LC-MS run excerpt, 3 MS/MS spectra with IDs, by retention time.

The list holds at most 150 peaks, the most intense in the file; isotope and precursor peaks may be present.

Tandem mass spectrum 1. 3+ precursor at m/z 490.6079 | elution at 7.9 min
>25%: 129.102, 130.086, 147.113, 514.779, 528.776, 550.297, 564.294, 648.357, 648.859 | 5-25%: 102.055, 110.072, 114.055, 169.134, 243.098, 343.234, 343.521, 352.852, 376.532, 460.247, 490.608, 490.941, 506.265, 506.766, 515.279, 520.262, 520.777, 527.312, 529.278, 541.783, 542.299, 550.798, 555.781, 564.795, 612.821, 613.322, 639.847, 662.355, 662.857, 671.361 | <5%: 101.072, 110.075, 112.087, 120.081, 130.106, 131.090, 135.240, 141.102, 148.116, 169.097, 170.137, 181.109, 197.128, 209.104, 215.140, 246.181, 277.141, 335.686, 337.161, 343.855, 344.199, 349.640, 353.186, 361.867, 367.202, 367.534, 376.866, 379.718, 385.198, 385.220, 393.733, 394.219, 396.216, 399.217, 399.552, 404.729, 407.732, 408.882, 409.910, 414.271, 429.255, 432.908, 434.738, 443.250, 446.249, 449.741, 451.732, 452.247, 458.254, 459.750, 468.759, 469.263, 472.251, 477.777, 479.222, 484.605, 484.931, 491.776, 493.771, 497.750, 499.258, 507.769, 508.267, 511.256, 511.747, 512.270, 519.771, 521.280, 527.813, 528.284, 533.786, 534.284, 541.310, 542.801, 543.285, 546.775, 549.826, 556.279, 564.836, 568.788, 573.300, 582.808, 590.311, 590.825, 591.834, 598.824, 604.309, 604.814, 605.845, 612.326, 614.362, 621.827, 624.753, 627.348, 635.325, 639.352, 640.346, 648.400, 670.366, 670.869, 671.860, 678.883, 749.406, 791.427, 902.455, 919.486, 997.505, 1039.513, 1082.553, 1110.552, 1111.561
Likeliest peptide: [+42.0106]-AEVHRRQHAPVK
Reliability: almost certain, 99%
Competing matches: n/a
Chemical formula: C63H104N24O17 | Calculated monoisotopic mass: 1468.8011 Da | Organism: Mus musculus | Observed mass: 1468.802 Da
What each peak is:
* 564.294 = b(9)^2
* 528.776 = b(8)^2
* 130.086 = y(1)-NH3
* 129.102 = y(1)-H2O
* 147.113 = y(1)
* 520.262 = b(8)-NH3^2
* 564.795 = b(9)^2 iso1
* 612.821 = b(10)^2
* 555.781 = b(9)-NH3^2
* 169.134 = internal PV-CO
* 529.278 = b(8)^2 iso1
* 110.072 = immonium H
* 662.355 = b(11)^2
* 662.857 = b(11)^2 iso1
* 490.608 = prec^3
* 490.941 = prec^3 iso1
* 102.055 = immonium E
* 243.098 = b(2)
* 343.234 = y(3)
* 460.247 = b(7)^2
* 613.322 = b(10)^2 iso1
* 114.055 = b(1)
* 556.279 = b(9)-NH3^2 iso1
* 670.869 = y(11)-NH3^2 iso1
* 604.309 = b(10)-NH3^2
* 670.366 = y(11)-NH3^2
* 197.128 = internal PV
* 604.814 = b(10)-NH3^2 iso1
* 169.097 = internal AP
* 614.362 = y(10)^2
* 484.931 = prec-NH3^3
* 902.455 = b(7)-NH3
* 1110.552 = b(9)-NH3
* 246.181 = y(2)
* 131.090 = y(1)-NH3 iso1
* 1039.513 = b(8)-NH3
* 209.104 = internal HA
* 396.216 = b(6)^2
* 678.883 = y(11)^2
* 519.771 = b(8)-H2O^2
* 484.605 = prec-H2O^3
* 409.910 = y(10)^3
* 1111.561 = b(9)-NH3 iso1
* 791.427 = b(6)
* 479.222 = b(4)
* 141.102 = internal AP-CO
* 605.845 = y(10)-NH3^2
* 148.116 = y(1) iso1
* 130.106 = y(1)-H2O iso1
* 451.732 = b(7)-NH3^2
* 919.486 = b(7)
* 635.325 = b(5)
* 414.271 = y(4)
* 112.087 = immonium R-NH3
* 337.161 = internal QHA
* 101.072 = immonium Q
* 170.137 = internal PV-CO iso1
* 181.109 = internal HA-CO

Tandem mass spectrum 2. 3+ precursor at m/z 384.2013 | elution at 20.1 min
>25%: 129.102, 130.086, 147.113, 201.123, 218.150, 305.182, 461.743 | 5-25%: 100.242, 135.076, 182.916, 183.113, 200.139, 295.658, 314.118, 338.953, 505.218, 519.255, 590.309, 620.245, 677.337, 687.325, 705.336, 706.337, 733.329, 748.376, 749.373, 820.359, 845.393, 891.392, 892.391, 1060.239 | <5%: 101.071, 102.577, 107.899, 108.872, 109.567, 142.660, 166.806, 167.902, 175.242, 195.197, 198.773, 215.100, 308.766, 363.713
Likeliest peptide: LDC[+57.0215]RTSLSAK
Reliability: almost certain, 99%
Competing matches: n/a
Chemical formula: C46H83N15O17S | Calculated monoisotopic mass: 1149.5812 Da | Organism: Mus musculus | Observed mass: 1149.582 Da
What each peak is:
* 129.102 = y(1)-H2O
* 147.113 = y(1)
* 130.086 = y(1)-NH3
* 461.743 = y(8)^2
* 305.182 = y(3)
* 201.123 = a(2)
* 218.150 = y(2)
* 705.336 = a(6)
* 505.218 = internal C[+57.0215]RTS
* 519.255 = y(9)^2
* 200.139 = y(2)-H2O
* 706.337 = a(6) iso1
* 733.329 = b(6)

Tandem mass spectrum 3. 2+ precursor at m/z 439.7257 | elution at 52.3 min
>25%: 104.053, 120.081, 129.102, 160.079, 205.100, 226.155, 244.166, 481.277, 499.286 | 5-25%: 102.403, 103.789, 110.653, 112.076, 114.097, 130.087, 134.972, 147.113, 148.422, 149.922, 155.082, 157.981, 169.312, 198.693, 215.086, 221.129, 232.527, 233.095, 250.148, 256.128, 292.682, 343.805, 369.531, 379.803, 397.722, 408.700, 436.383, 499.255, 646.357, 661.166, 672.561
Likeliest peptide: MTFPGTPK
Reliability: highly likely, 95%
Competing matches: n/a
Chemical formula: C40H63N9O11S | Calculated monoisotopic mass: 877.4368 Da | Observed mass: 877.437 Da
What each peak is:
* 120.081 = immonium F
* 244.166 = y(2)
* 499.286 = y(5)
* 104.053 = immonium M
* 226.155 = y(2)-H2O
* 129.102 = y(1)-H2O
* 205.100 = a(2)
* 481.277 = y(5)-H2O
* 147.113 = y(1)
* 233.095 = b(2)
* 130.087 = y(1)-NH3
* 250.148 = y(5)^2
* 646.357 = y(6)
* 256.128 = internal PGT
* 215.086 = b(2)-H2O
* 155.082 = internal PG

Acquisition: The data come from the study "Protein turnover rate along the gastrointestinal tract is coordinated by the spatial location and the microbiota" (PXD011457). Sampled organism(s): Mus musculus. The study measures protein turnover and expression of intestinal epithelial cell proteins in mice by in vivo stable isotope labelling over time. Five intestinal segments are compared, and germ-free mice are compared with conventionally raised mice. Sample details: fraction: SAX fraction pH 11. The sample was digested using trypsin. Fragmentation was carried out by HCD.